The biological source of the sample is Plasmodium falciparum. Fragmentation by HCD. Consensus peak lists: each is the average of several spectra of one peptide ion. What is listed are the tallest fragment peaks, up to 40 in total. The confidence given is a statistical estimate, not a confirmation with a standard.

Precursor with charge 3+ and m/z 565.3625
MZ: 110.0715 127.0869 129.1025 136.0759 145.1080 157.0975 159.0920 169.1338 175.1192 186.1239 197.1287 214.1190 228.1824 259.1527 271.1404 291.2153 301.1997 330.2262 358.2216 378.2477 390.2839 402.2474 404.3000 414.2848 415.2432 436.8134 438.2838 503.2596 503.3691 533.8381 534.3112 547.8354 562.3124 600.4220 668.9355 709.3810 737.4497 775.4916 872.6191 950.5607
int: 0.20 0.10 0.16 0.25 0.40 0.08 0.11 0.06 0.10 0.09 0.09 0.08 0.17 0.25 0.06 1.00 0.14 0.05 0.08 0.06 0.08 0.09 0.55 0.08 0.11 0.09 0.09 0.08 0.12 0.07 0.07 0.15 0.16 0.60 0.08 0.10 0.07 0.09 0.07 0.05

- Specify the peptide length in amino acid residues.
  11 residues in total.

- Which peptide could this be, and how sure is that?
  [+144.1021]-NVGFFLK[+144.1021]PVIK[+144.1021]
Est. probability: 99%
Other candidates: none found

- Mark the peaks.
  129.1025 -> int(VG-CO), 145.1080 -> intact tag, 157.0975 -> int(VG), 169.1338 -> int(PV-CO), 197.1287 -> int(PV), 259.1527 -> b1, 291.2153 -> y1, 330.2262 -> a2, 358.2216 -> b2, 404.3000 -> y2, 415.2432 -> b3, 436.8134 -> y5 2+, 503.3691 -> y3, 534.3112 -> a4, 547.8354 -> b7 2+, 562.3124 -> b4, 600.4220 -> y4, 668.9355 -> y9 2+, 709.3810 -> b5, 872.6191 -> y5

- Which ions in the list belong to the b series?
  b1, b2, b3, b4, b5 and b7.

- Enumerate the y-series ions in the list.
  y1, y2, y3, y4, y5 and y9.

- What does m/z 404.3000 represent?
  m/z 404.3000 is identified as y2, representing the last 2 residues (IK), charge 1+.